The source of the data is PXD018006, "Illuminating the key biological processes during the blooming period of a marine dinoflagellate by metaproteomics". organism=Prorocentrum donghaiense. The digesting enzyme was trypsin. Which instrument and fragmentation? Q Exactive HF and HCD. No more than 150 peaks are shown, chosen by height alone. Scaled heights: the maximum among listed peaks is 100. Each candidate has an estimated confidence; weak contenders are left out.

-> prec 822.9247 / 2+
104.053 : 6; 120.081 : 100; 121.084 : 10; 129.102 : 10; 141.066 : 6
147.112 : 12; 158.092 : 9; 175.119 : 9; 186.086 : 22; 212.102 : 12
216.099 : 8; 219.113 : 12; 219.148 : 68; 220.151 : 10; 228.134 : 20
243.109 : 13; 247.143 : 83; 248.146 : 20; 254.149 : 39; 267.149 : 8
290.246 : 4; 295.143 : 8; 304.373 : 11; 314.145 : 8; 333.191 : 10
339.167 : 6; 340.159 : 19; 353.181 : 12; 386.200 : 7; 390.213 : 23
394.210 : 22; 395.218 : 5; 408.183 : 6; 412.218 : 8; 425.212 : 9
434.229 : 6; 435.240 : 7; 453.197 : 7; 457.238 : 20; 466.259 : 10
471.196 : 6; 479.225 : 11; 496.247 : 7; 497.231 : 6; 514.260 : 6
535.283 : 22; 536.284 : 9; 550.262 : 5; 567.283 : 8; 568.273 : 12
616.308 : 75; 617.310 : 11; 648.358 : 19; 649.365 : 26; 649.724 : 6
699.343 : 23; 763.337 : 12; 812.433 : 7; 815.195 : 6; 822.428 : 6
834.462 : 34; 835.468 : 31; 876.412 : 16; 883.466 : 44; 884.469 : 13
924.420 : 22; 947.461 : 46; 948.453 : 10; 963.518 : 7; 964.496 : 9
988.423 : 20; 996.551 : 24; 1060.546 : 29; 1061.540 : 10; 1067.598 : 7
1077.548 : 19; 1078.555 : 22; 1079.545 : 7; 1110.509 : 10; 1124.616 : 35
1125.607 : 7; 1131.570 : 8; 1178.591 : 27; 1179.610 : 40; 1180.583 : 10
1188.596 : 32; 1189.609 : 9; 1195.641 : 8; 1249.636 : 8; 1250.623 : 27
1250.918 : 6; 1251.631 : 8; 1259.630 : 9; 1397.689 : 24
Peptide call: ASLNAGAIAIM(+15.99)PEGWK
Probability: 99%
PTMs: oxidation on M11; Formula: C73H117N19O22S; Calculated mass: 1643.8341 Da; Matched intensity: 35%; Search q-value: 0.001; Order not fixed by the main ion series: A1-N4, P12-E13
Peak annotations: 616.31 [y5], 947.46 [y8], 883.47 [y8-CH4SO], 254.15 [b3-H2O], 1188.60 [y11], 1060.55 [y9], 996.55 [y9-CH4SO], 699.34 [y6-CH4SO], 390.21 [y3], 457.24 [b5], 876.41 [y7], 243.11 [int(NAG)], 884.47 [y8-CH4SO iso1], 763.34 [y6], 568.27 [b7-NH3], 147.11 [y1], 617.31 [y5 iso1], 1061.54 [y9 iso1], 333.19 [y2], 129.10 [y1-H2O], 1259.63 [y12], 1189.61 [y11 iso1], 1195.64 [y12-CH4SO], 1131.57 [y10], 567.28 [b7-H2O], 314.15 [int(NAGA)], 386.20 [b4], 496.25 [b6-H2O], 514.26 [b6], 497.23 [b6-NH3], 104.05 [immonium M], 141.07 [b2-H2O]